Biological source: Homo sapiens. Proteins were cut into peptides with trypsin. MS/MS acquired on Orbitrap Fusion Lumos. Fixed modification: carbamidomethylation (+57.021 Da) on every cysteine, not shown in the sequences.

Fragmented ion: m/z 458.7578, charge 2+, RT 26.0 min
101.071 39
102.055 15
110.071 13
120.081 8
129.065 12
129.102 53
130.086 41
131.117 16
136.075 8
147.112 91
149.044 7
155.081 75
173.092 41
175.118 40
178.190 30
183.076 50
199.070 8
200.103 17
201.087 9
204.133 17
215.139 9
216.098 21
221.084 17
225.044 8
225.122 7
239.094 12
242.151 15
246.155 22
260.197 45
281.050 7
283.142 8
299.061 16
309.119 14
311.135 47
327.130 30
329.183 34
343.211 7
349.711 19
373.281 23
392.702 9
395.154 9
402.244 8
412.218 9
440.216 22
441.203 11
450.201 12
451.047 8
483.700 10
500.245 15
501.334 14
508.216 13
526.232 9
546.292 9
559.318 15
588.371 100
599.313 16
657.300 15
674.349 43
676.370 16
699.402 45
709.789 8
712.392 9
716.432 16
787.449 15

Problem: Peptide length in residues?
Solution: Residue count: 8.

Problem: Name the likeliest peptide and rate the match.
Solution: EAQSQLIK
Conf.: firm

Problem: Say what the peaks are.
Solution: 588.371 = y(5)+, 147.112 = y(1)+, 129.102 = y(1)-H2O+, 183.076 = b(2)-H2O+, 311.135 = b(3)-H2O+, 260.197 = y(2)+, 699.402 = y(6)-NH3+, 173.092 = a(2)+, 130.086 = y(1)-NH3+, 101.071 = imm Q, 329.183 = internal SQL, 373.281 = y(3)+, 216.098 = internal QS, 349.711 = y(6)-H2O++, 200.103 = internal AQ, 716.432 = y(6)+, 102.055 = a(1)+, 242.151 = internal QL, 501.334 = y(4)+, 201.087 = b(2)+

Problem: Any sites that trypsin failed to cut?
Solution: Missed cleavages: none.

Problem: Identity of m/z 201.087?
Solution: The signal at m/z 201.087 is annotated b(2)+: the first 2 residues (EA), charge 1+.